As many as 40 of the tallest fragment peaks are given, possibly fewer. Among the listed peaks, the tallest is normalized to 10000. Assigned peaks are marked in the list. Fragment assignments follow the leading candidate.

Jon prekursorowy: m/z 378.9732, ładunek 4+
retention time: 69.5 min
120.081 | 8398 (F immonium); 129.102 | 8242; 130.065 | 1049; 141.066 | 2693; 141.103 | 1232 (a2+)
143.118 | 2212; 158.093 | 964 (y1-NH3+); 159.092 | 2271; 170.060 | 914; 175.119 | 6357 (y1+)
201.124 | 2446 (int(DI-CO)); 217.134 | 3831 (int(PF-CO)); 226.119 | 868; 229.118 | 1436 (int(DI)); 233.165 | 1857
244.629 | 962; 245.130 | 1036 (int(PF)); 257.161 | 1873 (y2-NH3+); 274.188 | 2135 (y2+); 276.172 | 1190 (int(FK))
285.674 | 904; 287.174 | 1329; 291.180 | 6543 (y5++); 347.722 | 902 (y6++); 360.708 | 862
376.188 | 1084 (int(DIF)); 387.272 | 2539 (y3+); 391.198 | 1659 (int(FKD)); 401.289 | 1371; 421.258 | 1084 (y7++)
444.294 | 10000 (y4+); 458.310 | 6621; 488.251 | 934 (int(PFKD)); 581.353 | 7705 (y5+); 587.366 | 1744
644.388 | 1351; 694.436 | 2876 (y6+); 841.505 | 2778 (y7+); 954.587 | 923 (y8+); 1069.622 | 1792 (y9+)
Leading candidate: APFKDIFIHGLVR (confidence 99%)
Mods: none
Formula: C73H113N19O16
Monoisotopic mass: 1511.8613 Da
Error: +1.6 ppm
Matched intensity: 67%
Backbone bonds with an ion: 9 of 12
Species: Treponema denticola

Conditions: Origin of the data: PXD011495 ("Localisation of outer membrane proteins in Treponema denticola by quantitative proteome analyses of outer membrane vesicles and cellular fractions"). Species of origin: Treponema denticola ATCC 35405. Conditions of this sample: strain: ATCC 35405. Proteins were digested with trypsin. MS2 spectra: HCD, acquired on Q Exactive.